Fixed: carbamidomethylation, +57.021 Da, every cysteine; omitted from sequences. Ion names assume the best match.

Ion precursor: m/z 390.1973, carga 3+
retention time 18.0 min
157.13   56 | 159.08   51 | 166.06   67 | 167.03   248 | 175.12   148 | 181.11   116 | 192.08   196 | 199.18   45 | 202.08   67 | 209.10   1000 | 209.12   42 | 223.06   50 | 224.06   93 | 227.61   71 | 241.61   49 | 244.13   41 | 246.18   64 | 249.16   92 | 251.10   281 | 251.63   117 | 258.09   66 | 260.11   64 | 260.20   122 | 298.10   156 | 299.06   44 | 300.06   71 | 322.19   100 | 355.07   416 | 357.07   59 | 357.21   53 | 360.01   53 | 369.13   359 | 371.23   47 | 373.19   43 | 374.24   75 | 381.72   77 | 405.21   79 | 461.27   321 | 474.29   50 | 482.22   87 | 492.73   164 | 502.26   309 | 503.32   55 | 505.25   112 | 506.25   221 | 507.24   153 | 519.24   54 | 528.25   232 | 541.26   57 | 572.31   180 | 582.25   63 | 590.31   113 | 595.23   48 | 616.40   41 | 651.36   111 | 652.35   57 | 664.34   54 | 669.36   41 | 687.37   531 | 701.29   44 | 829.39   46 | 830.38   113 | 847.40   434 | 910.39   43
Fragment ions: 260.20 [y2], 374.24 [y3], 461.27 [y4], 590.31 [y5], 687.37 [y6], 847.40 [y7], 492.73 [y8++], 528.25 [y9++], 322.19 [b3], 482.22 [b4], 241.61 [b4++], 357.21 [y3-NH3], 572.31 [y5-H2O], 669.36 [y6-H2O], 829.39 [y7-H2O], 830.38 [y7-NH3], 519.24 [y9-H2O++], 157.13 [a2], 369.13 [AHC internal], 541.26 [PESNL internal]
Suggested sequence: IAHCPESNLK (99%)
Chemical formula: C49H81N15O16S
Precursor mass error: -0.5 ppm
Intensity explained: 37%
Backbone bonds with an ion: 8 of 9
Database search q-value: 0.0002
Organism: Aquifex aeolicus
Precursor neutral mass: 1167.570 Da
Order not shown by the fragments: L9-K10

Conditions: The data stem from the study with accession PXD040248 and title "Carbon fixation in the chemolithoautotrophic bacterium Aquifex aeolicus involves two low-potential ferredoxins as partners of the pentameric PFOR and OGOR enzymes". Source organism: Aquifex aeolicus. Recorded for this sample: strain: VF5; material: cells; medium: SME mineral medium with H2/CO2 and thiosulfate; time: late exponential phase; extract: soluble fraction. The sample was digested using trypsin. The fragmentation method was HCD, and the measurements were made on Q Exactive.